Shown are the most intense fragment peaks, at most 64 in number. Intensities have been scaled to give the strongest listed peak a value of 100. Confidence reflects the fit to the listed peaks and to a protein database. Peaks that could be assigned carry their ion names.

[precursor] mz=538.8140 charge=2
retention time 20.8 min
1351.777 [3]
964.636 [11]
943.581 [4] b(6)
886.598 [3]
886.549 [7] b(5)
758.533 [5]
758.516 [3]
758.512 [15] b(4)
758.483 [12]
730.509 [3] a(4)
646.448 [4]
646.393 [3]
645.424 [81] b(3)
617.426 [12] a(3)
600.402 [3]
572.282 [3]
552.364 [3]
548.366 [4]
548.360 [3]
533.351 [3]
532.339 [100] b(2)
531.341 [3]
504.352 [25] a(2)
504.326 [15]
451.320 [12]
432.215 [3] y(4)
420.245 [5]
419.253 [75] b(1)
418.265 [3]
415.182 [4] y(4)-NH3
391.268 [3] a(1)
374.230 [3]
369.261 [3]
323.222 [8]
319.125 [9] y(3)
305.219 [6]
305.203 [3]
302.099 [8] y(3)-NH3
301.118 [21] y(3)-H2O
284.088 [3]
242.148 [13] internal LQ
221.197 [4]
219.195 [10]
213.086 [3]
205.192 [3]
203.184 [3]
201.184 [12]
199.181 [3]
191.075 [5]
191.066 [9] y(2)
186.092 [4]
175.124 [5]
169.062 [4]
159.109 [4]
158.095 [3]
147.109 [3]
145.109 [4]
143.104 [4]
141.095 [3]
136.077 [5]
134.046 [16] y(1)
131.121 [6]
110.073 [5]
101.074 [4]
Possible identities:
1. [iTRAQ8plex]-NLILQGD: 90%
2. [iTRAQ8plex]-NLIIQGD: 5%
I/L variants: identical fragment masses.
Theoretical neutral mass: 1075.6180 Da
Error: -4.3 ppm
Share of listed intensity explained: 64%
Cleavages seen: 6 of 6
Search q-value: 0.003
Peptide ends: one end was not made by the enzyme

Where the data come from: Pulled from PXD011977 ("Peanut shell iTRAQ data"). Sample source (organism): Arachis hypogaea. Sample conditions: run type: fraction series; material: shell; extract: high-pH reversed-phase peptide fraction; itraq channels: mixed treatment conditions. Digest: trypsin. Acquisition was done on TripleTOF 5600.